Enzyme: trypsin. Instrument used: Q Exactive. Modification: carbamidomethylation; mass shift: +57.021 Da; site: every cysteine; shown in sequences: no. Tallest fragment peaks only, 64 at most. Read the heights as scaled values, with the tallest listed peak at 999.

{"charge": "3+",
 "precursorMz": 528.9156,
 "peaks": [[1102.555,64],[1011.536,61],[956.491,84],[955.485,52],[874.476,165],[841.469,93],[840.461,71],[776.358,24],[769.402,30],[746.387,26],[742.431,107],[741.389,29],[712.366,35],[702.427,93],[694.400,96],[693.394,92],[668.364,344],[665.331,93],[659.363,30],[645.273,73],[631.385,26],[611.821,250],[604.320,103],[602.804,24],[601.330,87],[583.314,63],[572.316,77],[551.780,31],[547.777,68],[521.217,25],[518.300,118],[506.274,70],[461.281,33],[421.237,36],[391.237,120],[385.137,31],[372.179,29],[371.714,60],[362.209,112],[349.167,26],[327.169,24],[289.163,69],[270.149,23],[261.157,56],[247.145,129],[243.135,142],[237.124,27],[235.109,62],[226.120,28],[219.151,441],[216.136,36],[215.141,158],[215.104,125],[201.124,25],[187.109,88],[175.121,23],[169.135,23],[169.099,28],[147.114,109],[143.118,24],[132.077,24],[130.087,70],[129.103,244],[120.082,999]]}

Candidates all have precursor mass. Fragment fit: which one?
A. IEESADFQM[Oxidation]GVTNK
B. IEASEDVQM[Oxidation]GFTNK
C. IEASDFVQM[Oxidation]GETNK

A
How many b and y ions match? 9 for A, 5 for B and 4 for C.

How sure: firm
Fragment assignments: 147.114 y1 +K; 261.157 y2 +N; 362.209 y3 +T; 461.281 y4 +V; 518.300 y5 +G; 665.331 y6 +M[Oxidation]; 243.135 b2 +IE; 372.179 b3 +E; 645.273 b6 +SAD; 129.103 y1-H2O; 130.087 y1-NH3; 601.330 y6-CH4SO; 776.358 y7-NH3; 215.141 a2; 120.082 immonium F